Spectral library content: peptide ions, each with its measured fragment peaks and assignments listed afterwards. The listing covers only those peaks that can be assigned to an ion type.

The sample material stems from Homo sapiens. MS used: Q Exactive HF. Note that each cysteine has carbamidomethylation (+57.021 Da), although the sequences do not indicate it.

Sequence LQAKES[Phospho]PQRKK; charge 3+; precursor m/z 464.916
101.108 : 5% imm(K)
102.055 : 6% imm(E)
112.087 : 7% imm(R-NH3)
129.102 : 100% y1-H2O
130.086 : 7% y1-NH3
147.113 : 10% y1
225.123 : 14% b2-NH3
242.149 : 20% b2
328.714 : 19% y5 2+
427.745 : 11% y7-H3PO4 2+
432.256 : 10% prec-H3PO4 3+
491.796 : 17% y8-H3PO4 2+
510.316 : 6% int(PQRK)
527.312 : 95% y9-H3PO4 2+
559.369 : 6% y4
576.301 : 12% y9 2+
591.340 : 22% y10-H3PO4 2+
615.310 : 34% b10-NH3 2+
631.816 : 6% y10-NH3 2+
656.422 : 20% y5
725.440 : 14% y6-H3PO4
854.486 : 30% y7-H3PO4
Assignment confidence: secure, 99%